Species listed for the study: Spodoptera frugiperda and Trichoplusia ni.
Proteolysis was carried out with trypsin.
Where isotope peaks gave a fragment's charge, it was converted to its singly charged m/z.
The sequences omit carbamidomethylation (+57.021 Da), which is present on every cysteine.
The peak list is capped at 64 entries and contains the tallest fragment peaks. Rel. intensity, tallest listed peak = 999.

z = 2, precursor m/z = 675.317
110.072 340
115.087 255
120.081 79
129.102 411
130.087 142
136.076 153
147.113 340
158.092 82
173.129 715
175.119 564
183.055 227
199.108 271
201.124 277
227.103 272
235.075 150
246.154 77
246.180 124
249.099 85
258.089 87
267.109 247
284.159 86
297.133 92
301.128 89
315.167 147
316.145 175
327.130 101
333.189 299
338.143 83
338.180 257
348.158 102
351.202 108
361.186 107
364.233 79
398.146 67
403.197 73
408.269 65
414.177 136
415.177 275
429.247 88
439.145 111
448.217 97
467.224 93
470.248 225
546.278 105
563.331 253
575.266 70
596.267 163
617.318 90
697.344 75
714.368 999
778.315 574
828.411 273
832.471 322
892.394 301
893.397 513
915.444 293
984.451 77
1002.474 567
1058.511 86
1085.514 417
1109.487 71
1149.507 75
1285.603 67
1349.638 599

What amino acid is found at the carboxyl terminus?
The residue is arginine (R).

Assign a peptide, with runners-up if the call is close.
SLM(ox)SSNPFHSAR 99%

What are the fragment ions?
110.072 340 imm H
115.087 255 none
120.081 79 imm F
129.102 411 none
130.087 142 none
136.076 153 none
147.113 340 none
158.092 82 y1-NH3
173.129 715 a2
175.119 564 y1
183.055 227 none
199.108 271 none
201.124 277 b2
227.103 272 none
235.075 150 none
246.154 77 y2
246.180 124 none
249.099 85 none
258.089 87 none
267.109 247 none
284.159 86 b3-CH4SO
297.133 92 none
301.128 89 none
315.167 147 none
316.145 175 none
327.130 101 none
333.189 299 y3
338.143 83 none
338.180 257 none
348.158 102 b3
351.202 108 none
361.186 107 none
364.233 79 none
398.146 67 none
403.197 73 none
408.269 65 none
414.177 136 none
415.177 275 none
429.247 88 none
439.145 111 none
448.217 97 none
467.224 93 none
470.248 225 y4
546.278 105 none
563.331 253 none
575.266 70 none
596.267 163 none
617.318 90 y5
697.344 75 y6-NH3
714.368 999 y6
778.315 574 none
828.411 273 y7
832.471 322 none
892.394 301 none
893.397 513 none
915.444 293 y8
984.451 77 none
1002.474 567 y9
1058.511 86 none
1085.514 417 y10-CH4SO
1109.487 71 none
1149.507 75 y10
1285.603 67 none
1349.638 599 none

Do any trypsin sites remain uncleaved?
No missed cleavages.

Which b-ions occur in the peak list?
b2 and b3.

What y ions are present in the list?
y1, y2, y3, y4, y5, y6, y7, y8, y9 and y10.

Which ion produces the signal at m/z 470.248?
For m/z 470.248, the assignment is y4: the last 4 residues (HSAR), charge 1+.